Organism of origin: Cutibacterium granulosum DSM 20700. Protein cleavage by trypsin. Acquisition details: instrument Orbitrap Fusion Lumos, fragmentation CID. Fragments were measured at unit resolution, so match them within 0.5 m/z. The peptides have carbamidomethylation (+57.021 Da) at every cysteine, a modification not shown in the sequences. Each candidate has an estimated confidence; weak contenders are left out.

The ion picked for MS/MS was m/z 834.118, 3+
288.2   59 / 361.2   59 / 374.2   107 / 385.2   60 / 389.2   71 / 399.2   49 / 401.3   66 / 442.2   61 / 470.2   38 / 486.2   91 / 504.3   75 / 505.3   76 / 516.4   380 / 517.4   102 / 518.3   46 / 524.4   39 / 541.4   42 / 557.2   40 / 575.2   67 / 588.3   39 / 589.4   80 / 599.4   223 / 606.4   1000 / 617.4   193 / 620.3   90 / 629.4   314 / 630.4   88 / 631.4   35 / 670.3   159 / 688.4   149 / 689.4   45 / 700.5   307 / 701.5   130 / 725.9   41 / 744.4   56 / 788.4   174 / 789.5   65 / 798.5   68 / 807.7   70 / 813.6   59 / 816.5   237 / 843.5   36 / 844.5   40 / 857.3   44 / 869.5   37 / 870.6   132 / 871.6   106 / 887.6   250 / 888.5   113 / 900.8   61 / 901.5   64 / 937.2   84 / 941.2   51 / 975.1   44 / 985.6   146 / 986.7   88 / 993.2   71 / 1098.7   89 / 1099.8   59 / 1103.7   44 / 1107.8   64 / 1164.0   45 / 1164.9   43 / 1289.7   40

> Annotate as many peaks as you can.
y2 288.2, b3 361.2, y3 401.3, y4 516.4, y4 isotope 517.4, y11^2+ 606.4, y5 629.4, y5 isotope 630.4, y6 700.5, y6 isotope 701.5, b7 788.4, b7 isotope 789.5, y15-H2O^2+ 798.5, y7 813.6, b16^2+ 844.5, b8-H2O 869.5, y8 870.6, b8 887.6, b8 isotope 888.5, y9 985.6, y9 isotope 986.7, b19^2+ 993.2, y10 1098.7, y10 isotope 1099.8, b10 1103.7, b12 1289.7

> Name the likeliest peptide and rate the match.
LSCSQLVVSEADILDGIALDLLR
Estimated confidence: very strong, 99%